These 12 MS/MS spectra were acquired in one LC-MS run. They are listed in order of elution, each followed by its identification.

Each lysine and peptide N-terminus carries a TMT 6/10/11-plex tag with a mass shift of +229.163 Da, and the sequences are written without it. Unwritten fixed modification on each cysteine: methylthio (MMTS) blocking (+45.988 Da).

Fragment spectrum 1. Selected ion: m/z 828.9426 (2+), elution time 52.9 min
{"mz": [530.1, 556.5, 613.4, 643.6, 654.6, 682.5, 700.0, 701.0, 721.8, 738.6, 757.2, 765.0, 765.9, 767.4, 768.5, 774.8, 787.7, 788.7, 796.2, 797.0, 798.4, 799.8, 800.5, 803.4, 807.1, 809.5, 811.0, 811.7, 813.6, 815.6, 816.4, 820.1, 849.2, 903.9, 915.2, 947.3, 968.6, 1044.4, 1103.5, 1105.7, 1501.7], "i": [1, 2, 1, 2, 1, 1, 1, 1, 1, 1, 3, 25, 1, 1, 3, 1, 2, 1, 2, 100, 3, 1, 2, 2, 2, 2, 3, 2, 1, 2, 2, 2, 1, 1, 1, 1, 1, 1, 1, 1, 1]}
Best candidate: GVGLGPGPM(ox)GLM(ox)GPR
Probability correct: 0.90
Close rivals: -
Peak identities:
m/z 556.5: b4

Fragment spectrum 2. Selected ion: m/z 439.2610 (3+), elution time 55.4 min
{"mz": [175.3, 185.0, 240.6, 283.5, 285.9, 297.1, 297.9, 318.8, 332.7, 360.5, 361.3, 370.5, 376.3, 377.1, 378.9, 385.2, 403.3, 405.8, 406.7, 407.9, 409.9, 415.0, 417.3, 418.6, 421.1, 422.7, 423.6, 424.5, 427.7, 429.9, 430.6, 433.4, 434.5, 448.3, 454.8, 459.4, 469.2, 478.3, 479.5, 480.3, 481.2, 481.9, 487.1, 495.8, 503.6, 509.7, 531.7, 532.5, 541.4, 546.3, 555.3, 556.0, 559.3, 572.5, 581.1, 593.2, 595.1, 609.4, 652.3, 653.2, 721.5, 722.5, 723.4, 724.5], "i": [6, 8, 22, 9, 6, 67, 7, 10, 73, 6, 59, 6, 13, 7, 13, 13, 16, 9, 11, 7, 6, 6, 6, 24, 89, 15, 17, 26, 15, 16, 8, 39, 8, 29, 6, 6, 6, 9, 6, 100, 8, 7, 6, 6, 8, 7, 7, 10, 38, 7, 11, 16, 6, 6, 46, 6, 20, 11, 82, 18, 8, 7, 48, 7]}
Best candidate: LHLAGFSSVR
Probability correct: 0.99
Close rivals: -
Peak identities:
m/z 480.3: b2
m/z 652.3: y6
m/z 332.7: b4++
m/z 297.1: b3++
m/z 361.3: y3
m/z 723.4: y7
m/z 433.4: parent-H2O+++
m/z 448.3: y4
m/z 240.6: b2++
m/z 653.2: y6 isotope
m/z 478.3: b7++ or y9-H2O++
m/z 721.5: b5
m/z 481.2: b2 isotope
m/z 724.5: y7 isotope
m/z 175.3: y1

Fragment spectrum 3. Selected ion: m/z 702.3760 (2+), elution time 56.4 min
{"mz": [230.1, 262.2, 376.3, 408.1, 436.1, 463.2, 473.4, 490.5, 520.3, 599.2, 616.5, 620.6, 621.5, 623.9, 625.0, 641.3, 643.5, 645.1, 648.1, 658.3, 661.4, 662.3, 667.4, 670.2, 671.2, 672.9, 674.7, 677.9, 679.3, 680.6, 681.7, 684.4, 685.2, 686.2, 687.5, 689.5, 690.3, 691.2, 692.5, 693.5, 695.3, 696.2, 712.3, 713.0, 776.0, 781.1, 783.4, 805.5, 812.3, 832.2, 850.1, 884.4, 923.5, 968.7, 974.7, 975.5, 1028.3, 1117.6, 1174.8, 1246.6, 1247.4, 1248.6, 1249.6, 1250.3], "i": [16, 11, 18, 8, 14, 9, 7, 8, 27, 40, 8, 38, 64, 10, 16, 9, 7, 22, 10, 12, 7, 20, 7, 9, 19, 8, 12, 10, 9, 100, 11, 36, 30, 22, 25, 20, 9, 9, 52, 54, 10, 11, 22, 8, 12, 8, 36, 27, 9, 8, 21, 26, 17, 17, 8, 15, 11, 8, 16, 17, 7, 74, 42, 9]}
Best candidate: GCYLATGSK
Probability correct: 0.99
Close rivals: -
Peak identities:
m/z 621.5: y4
m/z 693.5: parent-H2O++
m/z 692.5: y5
m/z 599.2: b3
m/z 783.4: b5
m/z 805.5: y6
m/z 520.3: y3
m/z 884.4: b6
m/z 712.3: b4
m/z 376.3: y1
m/z 923.5: b7-H2O
m/z 968.7: y7
m/z 436.1: b2
m/z 1028.3: b8
m/z 463.2: y2
m/z 408.1: a2
m/z 1117.6: y8

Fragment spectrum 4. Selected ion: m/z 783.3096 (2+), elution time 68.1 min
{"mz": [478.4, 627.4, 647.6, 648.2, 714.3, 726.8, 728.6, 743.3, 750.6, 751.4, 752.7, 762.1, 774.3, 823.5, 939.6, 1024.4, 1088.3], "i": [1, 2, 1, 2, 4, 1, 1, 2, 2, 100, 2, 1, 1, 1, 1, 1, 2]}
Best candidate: CVCPVSNAM(ox)CR
Probability correct: 0.90
Close rivals: -
Peak identities:
m/z 743.3: y6
m/z 823.5: b5

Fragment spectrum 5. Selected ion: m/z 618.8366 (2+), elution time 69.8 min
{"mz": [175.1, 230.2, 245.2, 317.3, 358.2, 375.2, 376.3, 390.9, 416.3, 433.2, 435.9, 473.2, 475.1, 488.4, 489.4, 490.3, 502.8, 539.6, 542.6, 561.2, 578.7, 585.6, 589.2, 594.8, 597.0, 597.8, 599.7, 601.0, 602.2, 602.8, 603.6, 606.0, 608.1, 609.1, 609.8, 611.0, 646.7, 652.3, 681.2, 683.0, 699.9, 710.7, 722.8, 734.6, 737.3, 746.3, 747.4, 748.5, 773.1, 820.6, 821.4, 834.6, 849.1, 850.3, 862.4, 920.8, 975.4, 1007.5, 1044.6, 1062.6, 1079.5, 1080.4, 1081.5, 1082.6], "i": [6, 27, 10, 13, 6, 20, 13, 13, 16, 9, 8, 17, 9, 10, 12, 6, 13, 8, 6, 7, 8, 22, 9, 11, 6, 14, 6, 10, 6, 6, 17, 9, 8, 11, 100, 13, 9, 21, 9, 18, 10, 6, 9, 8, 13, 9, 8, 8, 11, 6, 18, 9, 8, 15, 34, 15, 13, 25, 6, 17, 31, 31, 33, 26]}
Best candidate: SVSCPLLSR
Probability correct: 0.99
Close rivals: -
Peak identities:
m/z 609.8: parent-H2O++
m/z 862.4: b6
m/z 652.3: b4
m/z 375.2: y3
m/z 821.4: y7
m/z 1062.6: b8
m/z 416.3: b2
m/z 975.4: b7
m/z 317.3: b1
m/z 488.4: y4
m/z 358.2: y3-NH3
m/z 175.1: y1
m/z 1044.6: b8-H2O

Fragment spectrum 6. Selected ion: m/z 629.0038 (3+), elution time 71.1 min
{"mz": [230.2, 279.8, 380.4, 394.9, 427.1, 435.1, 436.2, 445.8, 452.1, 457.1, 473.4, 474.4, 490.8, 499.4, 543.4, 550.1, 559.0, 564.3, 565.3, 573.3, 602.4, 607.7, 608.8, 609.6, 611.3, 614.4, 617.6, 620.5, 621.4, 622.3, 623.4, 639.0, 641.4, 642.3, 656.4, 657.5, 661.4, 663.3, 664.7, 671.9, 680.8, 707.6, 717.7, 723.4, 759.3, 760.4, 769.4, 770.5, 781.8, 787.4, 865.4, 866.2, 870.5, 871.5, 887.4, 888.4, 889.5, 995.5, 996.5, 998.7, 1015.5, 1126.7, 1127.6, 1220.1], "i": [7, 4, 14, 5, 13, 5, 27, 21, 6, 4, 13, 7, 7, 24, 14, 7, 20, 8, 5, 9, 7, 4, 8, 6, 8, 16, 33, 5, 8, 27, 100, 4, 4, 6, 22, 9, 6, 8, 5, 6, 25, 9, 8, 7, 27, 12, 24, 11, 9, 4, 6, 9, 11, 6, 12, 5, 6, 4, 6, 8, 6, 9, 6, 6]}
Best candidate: LAELLTQQHGLQCR
Probability correct: 0.99
Close rivals: -
Peak identities:
m/z 759.3: y6
m/z 622.3: y5
m/z 769.4: b5
m/z 656.4: b4
m/z 559.0: y9++
m/z 380.4: y6++
m/z 543.4: b3
m/z 760.4: y6 isotope
m/z 887.4: y7
m/z 870.5: b6
m/z 770.5: b5 isotope
m/z 657.5: b4 isotope
m/z 1126.7: b8
m/z 781.8: b12++
m/z 998.7: b7
m/z 490.8: b7-H2O++
m/z 452.1: y3
m/z 671.9: y11++
m/z 871.5: b6 isotope
m/z 1127.6: b8 isotope
m/z 1015.5: y8
m/z 888.4: y7 isotope

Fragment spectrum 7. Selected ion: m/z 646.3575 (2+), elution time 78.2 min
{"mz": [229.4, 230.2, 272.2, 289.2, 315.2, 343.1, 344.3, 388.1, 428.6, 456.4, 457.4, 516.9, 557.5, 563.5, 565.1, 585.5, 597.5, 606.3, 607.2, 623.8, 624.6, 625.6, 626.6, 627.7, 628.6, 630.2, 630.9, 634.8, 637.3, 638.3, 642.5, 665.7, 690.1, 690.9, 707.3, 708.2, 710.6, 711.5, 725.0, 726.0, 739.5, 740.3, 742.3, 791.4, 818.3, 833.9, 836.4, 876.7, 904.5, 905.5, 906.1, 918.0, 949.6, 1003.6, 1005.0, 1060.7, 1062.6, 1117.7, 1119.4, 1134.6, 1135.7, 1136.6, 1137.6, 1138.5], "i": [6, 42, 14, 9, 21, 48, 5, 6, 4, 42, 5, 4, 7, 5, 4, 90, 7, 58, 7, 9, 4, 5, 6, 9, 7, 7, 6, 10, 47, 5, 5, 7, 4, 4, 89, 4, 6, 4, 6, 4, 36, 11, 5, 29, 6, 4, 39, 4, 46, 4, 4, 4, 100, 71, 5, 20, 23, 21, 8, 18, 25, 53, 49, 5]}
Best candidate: LLEGCLVGGR
Probability correct: 0.99
Close rivals: -
Peak identities:
m/z 949.6: y9
m/z 585.5: b3
m/z 707.3: y7
m/z 1003.6: b7
m/z 637.3: parent-H2O++
m/z 904.5: b6
m/z 456.4: b2
m/z 836.4: y8
m/z 791.4: b5
m/z 315.2: a1
m/z 1117.7: b9
m/z 1060.7: b8
m/z 272.2: y3-NH3
m/z 289.2: y3
m/z 557.5: a3
m/z 388.1: y4
m/z 642.5: b4
m/z 457.4: b2 isotope
m/z 708.2: y7 isotope
m/z 905.5: b6 isotope

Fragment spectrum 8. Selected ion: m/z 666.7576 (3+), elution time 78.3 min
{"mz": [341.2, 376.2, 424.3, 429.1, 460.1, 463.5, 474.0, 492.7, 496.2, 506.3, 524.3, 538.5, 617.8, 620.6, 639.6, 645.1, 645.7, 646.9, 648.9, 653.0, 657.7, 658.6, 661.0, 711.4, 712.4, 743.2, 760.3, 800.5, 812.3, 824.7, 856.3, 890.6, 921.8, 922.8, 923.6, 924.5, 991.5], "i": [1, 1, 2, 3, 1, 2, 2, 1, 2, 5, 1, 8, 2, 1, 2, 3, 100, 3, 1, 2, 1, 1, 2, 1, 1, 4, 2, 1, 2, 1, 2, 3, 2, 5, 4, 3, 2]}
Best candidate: KLM(ox)VEPLQAILIR
Probability correct: 0.90
Close rivals: -
Peak identities:
m/z 538.5: b5++
m/z 743.2: b9++
m/z 474.0: b4++
m/z 661.0: parent-H2O+++
m/z 856.3: b11++

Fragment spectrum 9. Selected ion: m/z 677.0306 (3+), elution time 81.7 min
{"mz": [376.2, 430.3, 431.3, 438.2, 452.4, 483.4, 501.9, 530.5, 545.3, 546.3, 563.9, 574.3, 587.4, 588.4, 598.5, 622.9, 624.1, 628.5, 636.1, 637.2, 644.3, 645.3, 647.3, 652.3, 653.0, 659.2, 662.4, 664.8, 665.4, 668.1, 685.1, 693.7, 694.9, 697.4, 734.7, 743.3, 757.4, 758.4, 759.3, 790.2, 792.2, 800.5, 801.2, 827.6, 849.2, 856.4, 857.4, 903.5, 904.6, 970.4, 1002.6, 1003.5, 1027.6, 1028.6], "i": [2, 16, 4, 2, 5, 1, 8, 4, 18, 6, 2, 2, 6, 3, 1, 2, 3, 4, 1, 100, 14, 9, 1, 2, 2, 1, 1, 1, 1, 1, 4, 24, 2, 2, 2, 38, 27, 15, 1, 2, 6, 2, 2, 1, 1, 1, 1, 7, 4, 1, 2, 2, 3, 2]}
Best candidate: LCSGPGIVGNVLVDPSAR
Probability correct: 0.99
Close rivals: -
Peak identities:
m/z 637.2: b11++
m/z 743.3: b13++
m/z 757.4: y7
m/z 693.7: b12++
m/z 545.3: y5
m/z 430.3: y4
m/z 758.4: y7 isotope
m/z 644.3: y6
m/z 903.5: b7
m/z 587.4: b10++
m/z 546.3: y5 isotope
m/z 904.6: b7 isotope
m/z 530.5: b9++
m/z 431.3: y4 isotope
m/z 1027.6: y10
m/z 800.5: b14++
m/z 1002.6: b8
m/z 1028.6: y10 isotope
m/z 563.9: y11++

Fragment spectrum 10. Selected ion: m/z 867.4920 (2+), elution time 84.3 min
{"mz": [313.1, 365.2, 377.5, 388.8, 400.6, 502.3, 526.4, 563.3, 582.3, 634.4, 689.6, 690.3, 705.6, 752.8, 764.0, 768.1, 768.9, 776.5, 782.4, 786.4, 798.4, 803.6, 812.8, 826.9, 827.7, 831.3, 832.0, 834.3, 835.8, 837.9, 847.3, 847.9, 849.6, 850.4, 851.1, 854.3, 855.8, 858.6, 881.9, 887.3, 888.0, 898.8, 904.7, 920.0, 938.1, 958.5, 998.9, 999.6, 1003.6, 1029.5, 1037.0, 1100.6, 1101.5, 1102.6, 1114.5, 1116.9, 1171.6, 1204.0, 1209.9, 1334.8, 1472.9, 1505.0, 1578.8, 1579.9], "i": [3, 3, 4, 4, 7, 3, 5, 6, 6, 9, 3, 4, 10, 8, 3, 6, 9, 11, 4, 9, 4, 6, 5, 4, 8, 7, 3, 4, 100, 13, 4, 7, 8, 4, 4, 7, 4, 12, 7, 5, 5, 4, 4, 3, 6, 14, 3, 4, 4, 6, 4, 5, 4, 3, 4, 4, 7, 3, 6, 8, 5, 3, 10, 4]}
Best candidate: GLYAAAAGVLAGVESR
Probability correct: 0.99
Close rivals: -
Peak identities:
m/z 958.5: y10
m/z 858.6: parent-H2O++
m/z 776.5: b6
m/z 705.6: b5
m/z 634.4: b4
m/z 1334.8: y14
m/z 1171.6: y13
m/z 563.3: b3
m/z 1029.5: y11
m/z 1472.9: b14
m/z 1100.6: y12
m/z 1003.6: b9
m/z 1116.9: b10
m/z 1101.5: y12 isotope
m/z 904.7: b8

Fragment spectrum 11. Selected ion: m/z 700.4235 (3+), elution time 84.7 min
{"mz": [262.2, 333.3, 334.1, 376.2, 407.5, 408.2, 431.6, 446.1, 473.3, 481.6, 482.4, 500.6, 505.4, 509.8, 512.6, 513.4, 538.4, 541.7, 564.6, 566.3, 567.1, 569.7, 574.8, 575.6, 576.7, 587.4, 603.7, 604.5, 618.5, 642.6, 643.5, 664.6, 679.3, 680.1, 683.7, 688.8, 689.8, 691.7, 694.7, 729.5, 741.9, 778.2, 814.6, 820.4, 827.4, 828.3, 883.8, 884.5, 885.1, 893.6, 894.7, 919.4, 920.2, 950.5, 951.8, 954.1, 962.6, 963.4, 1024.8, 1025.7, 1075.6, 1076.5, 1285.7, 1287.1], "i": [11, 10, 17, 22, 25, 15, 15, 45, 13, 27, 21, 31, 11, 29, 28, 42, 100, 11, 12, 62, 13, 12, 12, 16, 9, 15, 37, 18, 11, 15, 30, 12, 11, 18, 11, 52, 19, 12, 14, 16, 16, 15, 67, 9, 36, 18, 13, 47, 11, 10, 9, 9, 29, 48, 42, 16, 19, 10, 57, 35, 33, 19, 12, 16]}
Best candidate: LM(ox)VSGSAALPLPVLEK
Probability correct: 0.99
Close rivals: -
Peak identities:
m/z 538.4: b9++
m/z 814.6: y5
m/z 1024.8: y7
m/z 1025.7: y7 isotope
m/z 1075.6: b9
m/z 643.5: b11++
m/z 376.2: y1
m/z 962.6: b8
m/z 1076.5: b9 isotope
m/z 741.9: b13++
m/z 694.7: parent-H2O+++
m/z 1285.7: b11
m/z 569.7: y8++
m/z 618.5: y3
m/z 505.4: y2
m/z 963.4: b8 isotope
m/z 820.4: b6

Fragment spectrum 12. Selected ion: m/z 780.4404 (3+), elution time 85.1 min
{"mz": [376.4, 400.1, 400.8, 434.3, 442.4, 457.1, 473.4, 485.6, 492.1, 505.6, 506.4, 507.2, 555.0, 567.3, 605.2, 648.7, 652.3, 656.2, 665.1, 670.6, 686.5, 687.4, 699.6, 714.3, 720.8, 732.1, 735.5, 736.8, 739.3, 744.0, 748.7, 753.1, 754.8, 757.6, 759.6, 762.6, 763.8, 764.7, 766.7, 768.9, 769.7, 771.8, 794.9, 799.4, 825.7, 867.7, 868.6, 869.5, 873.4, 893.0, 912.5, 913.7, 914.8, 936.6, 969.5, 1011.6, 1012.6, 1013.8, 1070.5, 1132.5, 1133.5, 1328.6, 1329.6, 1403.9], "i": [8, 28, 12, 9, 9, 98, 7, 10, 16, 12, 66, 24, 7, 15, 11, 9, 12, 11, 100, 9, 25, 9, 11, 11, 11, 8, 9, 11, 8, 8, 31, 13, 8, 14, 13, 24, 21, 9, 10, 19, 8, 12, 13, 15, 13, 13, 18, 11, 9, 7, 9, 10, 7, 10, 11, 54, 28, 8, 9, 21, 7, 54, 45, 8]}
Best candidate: VLPM(ox)LLVPVPAEAM(ox)GQLGSR
Probability correct: 0.90
Close rivals: -
Peak identities:
m/z 665.1: y13++
m/z 457.1: b6++
m/z 506.4: b7++
m/z 1328.6: y13
m/z 1011.6: b7
m/z 1329.6: y13 isotope
m/z 1012.6: b7 isotope
m/z 686.5: b4
m/z 1132.5: y11
m/z 799.4: b5
m/z 753.1: b12++
m/z 714.3: y14++
m/z 442.4: b2
m/z 687.4: b4 isotope
m/z 912.5: b6
m/z 744.0: b12-H2O++
m/z 1133.5: y11 isotope
m/z 555.0: b8++

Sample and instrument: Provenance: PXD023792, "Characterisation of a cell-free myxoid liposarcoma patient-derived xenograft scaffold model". The sample was taken from Homo sapiens. The study builds a cell-free 3D model of myxoid liposarcoma by decellularising patient-derived xenograft tumours grown in nude mice. Mass spectrometry characterised the protein composition of the scaffolds (four replicates), which were then repopulated with sarcoma cells with or without FUS::DDIT3 expression and studied by RNA sequencing. Recorded for this sample: material: decellularised tumour scaffold; clinical group: myxoid liposarcoma. Enzyme used for proteolysis: trypsin. Peptides were fragmented with CID and the spectra were recorded on Orbitrap Fusion. The fragment scans are low resolution (about ±0.5 m/z).